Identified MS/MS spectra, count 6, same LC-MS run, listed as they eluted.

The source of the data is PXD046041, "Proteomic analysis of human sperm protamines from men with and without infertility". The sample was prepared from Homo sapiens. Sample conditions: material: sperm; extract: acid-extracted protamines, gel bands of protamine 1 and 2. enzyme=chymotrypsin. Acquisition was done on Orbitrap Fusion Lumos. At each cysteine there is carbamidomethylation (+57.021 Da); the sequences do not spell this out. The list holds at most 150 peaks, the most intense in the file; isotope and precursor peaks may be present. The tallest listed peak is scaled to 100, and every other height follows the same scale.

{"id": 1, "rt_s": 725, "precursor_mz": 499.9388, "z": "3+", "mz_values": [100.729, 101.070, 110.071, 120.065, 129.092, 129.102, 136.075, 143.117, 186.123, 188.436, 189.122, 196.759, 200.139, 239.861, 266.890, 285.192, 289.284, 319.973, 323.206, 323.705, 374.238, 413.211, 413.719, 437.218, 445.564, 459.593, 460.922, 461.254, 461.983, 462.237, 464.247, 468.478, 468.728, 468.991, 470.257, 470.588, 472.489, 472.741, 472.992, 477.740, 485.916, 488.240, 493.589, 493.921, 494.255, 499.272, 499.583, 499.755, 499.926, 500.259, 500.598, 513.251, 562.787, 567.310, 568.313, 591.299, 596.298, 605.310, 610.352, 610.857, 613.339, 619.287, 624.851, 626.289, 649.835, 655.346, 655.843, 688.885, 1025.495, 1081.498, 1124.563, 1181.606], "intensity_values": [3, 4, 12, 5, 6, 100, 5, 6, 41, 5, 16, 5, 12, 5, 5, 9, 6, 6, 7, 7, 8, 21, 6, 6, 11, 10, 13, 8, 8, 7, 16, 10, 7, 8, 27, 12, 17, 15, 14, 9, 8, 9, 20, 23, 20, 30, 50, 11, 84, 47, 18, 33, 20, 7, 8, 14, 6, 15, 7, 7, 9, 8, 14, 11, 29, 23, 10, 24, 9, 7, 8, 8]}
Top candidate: AKERQPDEAVGKVA, 99%
Modified residues: none
Elemental formula: C63H108N20O22
Cleavages seen: 8 of 13
Precursor neutral mass: 1496.795 Da
Peptide ends: one end was not made by the enzyme
Assignments:
189.122  y2
374.238  y4
649.835  y12++
200.139  b2
613.339  b5
413.211  b7++
477.740  b8++
1025.495  b9
513.251  b9++
1124.563  b10
562.787  b10++
591.299  b11++
655.346  b12++
468.728  b8-H2O++
285.192  internal VGK
101.070  Q immonium
655.843  b12++ M+1

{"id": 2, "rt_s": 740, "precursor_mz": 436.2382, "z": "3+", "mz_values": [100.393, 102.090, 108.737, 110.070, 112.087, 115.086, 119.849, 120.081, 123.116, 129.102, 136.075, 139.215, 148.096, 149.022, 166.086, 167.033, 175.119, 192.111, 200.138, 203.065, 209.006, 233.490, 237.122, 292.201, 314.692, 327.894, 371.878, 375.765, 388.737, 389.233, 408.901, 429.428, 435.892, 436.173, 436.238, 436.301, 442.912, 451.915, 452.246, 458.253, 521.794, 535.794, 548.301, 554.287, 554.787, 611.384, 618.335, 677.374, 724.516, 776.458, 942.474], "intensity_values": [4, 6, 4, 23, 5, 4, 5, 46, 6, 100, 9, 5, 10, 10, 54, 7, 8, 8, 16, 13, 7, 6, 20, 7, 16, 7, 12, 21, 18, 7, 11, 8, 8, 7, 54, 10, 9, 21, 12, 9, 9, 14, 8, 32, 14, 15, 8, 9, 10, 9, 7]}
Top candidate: AKSDEPKKSVAF, 90%
Modified residues: none
Elemental formula: C58H95N15O19
Cleavages seen: 5 of 11
Precursor neutral mass: 1305.693 Da
Assignments:
166.086  y1
237.122  y2
776.458  y7
388.737  y7++
554.287  y10++
618.335  y11++
200.138  b2
535.794  b10++
436.238  parent+++
611.384  internal PKKSVA
120.081  F immonium
554.787  y10++ M+1

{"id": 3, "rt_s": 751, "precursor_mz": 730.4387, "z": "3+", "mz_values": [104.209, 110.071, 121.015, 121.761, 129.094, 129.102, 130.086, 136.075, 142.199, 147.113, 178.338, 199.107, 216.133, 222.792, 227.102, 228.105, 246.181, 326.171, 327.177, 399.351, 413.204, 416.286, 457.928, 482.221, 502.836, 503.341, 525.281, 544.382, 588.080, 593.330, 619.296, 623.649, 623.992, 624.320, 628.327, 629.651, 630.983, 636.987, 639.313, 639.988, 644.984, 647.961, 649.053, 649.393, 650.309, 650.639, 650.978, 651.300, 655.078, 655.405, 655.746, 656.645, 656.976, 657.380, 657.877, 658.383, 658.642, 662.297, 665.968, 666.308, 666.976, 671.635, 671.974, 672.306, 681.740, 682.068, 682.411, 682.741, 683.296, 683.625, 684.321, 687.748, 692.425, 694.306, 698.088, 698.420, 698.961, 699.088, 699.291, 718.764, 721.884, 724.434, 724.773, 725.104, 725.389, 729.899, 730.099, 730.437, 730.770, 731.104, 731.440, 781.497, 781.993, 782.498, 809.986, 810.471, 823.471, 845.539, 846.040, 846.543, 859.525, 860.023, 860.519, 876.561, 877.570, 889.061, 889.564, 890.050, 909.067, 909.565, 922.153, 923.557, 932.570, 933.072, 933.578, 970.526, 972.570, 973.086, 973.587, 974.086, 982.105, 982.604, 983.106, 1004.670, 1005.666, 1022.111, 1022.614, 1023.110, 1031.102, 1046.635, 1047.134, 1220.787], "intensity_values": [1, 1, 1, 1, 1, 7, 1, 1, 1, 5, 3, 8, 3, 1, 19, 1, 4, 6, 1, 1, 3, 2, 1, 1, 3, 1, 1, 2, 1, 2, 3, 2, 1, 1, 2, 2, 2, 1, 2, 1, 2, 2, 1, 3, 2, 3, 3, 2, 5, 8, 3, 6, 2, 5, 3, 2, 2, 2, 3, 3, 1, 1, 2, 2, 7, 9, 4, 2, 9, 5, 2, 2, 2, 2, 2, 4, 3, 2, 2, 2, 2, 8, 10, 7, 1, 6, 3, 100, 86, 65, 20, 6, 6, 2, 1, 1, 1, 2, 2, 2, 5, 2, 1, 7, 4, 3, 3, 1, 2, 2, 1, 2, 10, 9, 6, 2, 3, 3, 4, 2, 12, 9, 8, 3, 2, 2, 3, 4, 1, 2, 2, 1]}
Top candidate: PEVSSKGATISKKGFKKAVVK, 99%
Modified residues: none
Elemental formula: C99H173N27O28
Cleavages seen: 13 of 20
Precursor neutral mass: 2188.294 Da
Peptide ends: one end was not made by the enzyme
Assignments:
147.113  y1
246.181  y2
416.286  y4
544.382  y5
876.561  y8
1004.670  y9
502.836  y9++
781.497  y15++
845.539  y16++
889.061  y17++
932.570  y18++
982.105  y19++
655.078  y19+++
1046.635  y20++
698.088  y20+++
227.102  b2
326.171  b3
413.204  b4
628.327  b6
970.526  b10
593.330  b12++
657.380  b13++
823.471  b16++
972.570  b19++
1022.111  b20++
129.102  y1-H2O
130.086  y1-NH3
859.525  y8-NH3
923.557  y18-H2O++
973.086  y19-H2O++
482.221  b5-H2O
199.107  a2
724.434  parent-H2O+++
730.437  parent+++
216.133  internal SK
228.105  b2 M+1
327.177  b3 M+1
503.341  y9++ M+1
657.877  b13++ M+1
658.383  b13++ M+2
698.420  y20+++ M+1
724.773  parent-H2O+++ M+1
725.104  parent-H2O+++ M+2
730.770  parent+++ M+1
731.104  parent+++ M+2
731.440  parent+++ M+3
781.993  y15++ M+1
782.498  y15++ M+2
846.040  y16++ M+1
846.543  y16++ M+2
877.570  y8 M+1
889.564  y17++ M+1
933.072  y18++ M+1
933.578  y18++ M+2
973.587  y19-H2O++ M+1
974.086  y19-H2O++ M+2
982.604  y19++ M+1
983.106  y19++ M+2
1005.666  y9 M+1
1022.614  b20++ M+1
1023.110  b20++ M+2
1047.134  y20++ M+1

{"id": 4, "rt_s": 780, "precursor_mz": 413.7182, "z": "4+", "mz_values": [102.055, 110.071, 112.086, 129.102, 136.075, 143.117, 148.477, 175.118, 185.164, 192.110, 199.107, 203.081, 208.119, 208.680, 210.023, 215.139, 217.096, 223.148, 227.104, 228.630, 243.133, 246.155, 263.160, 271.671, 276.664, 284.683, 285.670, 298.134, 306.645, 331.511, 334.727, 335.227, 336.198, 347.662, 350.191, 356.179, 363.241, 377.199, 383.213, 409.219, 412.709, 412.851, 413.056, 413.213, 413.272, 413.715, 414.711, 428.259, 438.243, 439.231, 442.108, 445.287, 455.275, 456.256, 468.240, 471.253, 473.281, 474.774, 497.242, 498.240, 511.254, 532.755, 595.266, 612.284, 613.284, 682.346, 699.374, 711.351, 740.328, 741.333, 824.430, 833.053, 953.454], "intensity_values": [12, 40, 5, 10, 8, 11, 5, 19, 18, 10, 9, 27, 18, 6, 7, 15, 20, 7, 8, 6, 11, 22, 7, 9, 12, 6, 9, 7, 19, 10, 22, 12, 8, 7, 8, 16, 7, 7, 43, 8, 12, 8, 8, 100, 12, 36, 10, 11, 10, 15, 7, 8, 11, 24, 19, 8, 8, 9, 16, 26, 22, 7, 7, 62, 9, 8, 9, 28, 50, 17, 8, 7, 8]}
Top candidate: KRTSPEELVNDHAR, 99%
Modified residues: none
Elemental formula: C68H114N24O24
Cleavages seen: 10 of 13
Precursor neutral mass: 1650.844 Da
Peptide ends: one end was not made by the enzyme
Assignments:
175.118  y1
246.155  y2
383.213  y3
192.110  y3++
498.240  y4
612.284  y5
306.645  y5++
711.351  y6
356.179  y6++
824.430  y7
473.281  b4
285.670  b5++
699.374  b6
350.191  b6++
471.253  b8++
298.134  y5-NH3++
347.662  y6-NH3++
468.240  y8-H2O++
532.755  y9-H2O++
455.275  b4-H2O
456.256  b4-NH3
228.630  b4-NH3++
276.664  b5-H2O++
682.346  b6-NH3
445.287  a4
409.219  parent-H2O++++
413.715  parent++++
199.107  internal PE-CO
215.139  internal EL-CO
227.104  internal PE
243.133  internal EL
102.055  E immonium
110.071  H immonium
112.086  R-NH3 immonium
613.284  y5 M+1

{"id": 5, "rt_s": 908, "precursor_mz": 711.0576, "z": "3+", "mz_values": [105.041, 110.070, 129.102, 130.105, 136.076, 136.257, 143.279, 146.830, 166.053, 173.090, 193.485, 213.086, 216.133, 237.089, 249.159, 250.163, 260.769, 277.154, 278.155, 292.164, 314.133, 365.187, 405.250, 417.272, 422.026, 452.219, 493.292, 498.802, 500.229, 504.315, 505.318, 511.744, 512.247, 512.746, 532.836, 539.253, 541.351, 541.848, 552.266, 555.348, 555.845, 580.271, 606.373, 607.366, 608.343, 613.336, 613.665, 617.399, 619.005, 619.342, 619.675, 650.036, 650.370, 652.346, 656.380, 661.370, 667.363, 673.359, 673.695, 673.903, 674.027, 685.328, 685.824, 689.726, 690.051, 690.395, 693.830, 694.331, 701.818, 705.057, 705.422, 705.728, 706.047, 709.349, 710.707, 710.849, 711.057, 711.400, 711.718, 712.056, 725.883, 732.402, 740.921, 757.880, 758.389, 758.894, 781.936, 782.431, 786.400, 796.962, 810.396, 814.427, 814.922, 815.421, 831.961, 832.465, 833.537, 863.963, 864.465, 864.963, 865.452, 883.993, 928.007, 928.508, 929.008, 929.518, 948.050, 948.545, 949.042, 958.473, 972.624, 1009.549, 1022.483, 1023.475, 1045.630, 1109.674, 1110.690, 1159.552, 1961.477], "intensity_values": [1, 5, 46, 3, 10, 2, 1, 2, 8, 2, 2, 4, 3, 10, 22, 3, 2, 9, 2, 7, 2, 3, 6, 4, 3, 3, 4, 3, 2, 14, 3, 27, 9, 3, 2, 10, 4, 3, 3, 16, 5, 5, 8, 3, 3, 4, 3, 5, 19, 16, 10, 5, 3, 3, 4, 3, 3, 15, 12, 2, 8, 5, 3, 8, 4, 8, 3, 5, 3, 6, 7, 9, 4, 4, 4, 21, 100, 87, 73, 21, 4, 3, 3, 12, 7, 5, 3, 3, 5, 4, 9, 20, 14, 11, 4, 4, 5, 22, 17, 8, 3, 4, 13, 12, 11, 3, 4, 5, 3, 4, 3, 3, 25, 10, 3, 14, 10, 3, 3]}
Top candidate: IYKVLKQVHPDTGISSKAM[Oxidation], 99%
Modified residues: oxidation on M19
Elemental formula: C95H159N25O28S
Cleavages seen: 16 of 18
Precursor neutral mass: 2130.151 Da
Peptide ends: one end was not made by the enzyme
Assignments:
166.053  y1
237.089  y2
365.187  y3
452.219  y4
539.253  y5
652.346  y6
709.349  y7
810.396  y8
1022.483  y10
511.744  y10++
1159.552  y11
580.271  y11++
693.830  y13++
757.880  y14++
814.427  y15++
863.963  y16++
928.007  y17++
619.005  y17+++
1009.549  y18++
673.359  y18+++
277.154  b2
405.250  b3
504.315  b4
617.399  b5
972.624  b8
1109.674  b9
555.348  b9++
796.962  b14++
883.993  b16++
948.050  b17++
685.328  y13-NH3++
725.883  y14-CH4SO++
782.431  y15-CH4SO++
831.961  b15-NH3++
249.159  a2
689.726  parent-CH4SO+++
705.057  parent-H2O+++
711.057  parent+++
213.086  internal PD
216.133  internal SK
292.164  internal YK
314.133  internal PDT
110.070  H immonium
136.076  Y immonium
250.163  a2 M+1
278.155  b2 M+1
505.318  b4 M+1
512.247  y10++ M+1
512.746  y10++ M+2
619.342  y17+++ M+1
619.675  y17+++ M+2
673.695  y18+++ M+1
674.027  y18+++ M+2
685.824  y13-NH3++ M+1
758.389  y14++ M+1
758.894  y14++ M+2
814.922  y15++ M+1
815.421  y15++ M+2
832.465  b15-NH3++ M+1
864.465  y16++ M+1
864.963  y16++ M+2
928.508  y17++ M+1
929.008  y17++ M+2
929.518  y17++ M+3
948.545  b17++ M+1
949.042  b17++ M+2

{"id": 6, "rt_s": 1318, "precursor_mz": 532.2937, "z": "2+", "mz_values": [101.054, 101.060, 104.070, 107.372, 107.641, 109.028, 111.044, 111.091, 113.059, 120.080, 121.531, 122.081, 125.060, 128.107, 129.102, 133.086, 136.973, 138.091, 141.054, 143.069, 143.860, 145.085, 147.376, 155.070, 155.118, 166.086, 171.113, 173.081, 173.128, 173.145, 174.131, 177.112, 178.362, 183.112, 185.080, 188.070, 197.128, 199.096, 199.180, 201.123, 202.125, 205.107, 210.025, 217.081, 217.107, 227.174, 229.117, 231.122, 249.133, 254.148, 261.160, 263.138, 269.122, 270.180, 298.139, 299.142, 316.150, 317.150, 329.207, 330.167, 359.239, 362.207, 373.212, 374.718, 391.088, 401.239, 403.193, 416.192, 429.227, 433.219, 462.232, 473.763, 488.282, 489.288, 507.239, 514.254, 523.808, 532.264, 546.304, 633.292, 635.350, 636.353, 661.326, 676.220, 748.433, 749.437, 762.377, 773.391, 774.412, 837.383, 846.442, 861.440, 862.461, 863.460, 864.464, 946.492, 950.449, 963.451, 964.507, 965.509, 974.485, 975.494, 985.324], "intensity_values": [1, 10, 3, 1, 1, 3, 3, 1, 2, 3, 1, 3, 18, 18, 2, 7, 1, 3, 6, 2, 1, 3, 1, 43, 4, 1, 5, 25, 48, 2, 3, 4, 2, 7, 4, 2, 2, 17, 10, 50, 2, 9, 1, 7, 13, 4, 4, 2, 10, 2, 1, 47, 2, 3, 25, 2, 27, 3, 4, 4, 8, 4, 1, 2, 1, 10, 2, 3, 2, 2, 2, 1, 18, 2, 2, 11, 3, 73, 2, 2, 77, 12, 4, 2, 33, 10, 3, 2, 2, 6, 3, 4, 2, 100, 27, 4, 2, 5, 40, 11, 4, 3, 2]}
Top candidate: VTDIFERIA, 99%
Modified residues: none
Elemental formula: C48H78N12O15
Cleavages seen: 7 of 8
Precursor neutral mass: 1062.573 Da
Peptide ends: one end was not made by the enzyme
Assignments:
359.239  y3
488.282  y4
635.350  y5
748.433  y6
374.718  y6++
863.460  y7
964.507  y8
201.123  b2
316.150  b3
861.440  b7
846.442  y7-NH3
946.492  y8-H2O
183.112  b2-H2O
298.139  b3-H2O
173.128  a2
217.081  internal TD
229.117  internal DI
261.160  internal IF
330.167  internal TDI
433.219  internal FER
546.304  internal IFER
120.080  F immonium
174.131  a2 M+1
202.125  b2 M+1
299.142  b3-H2O M+1
317.150  b3 M+1
489.288  y4 M+1
636.353  y5 M+1
749.437  y6 M+1
864.464  y7 M+1
965.509  y8 M+1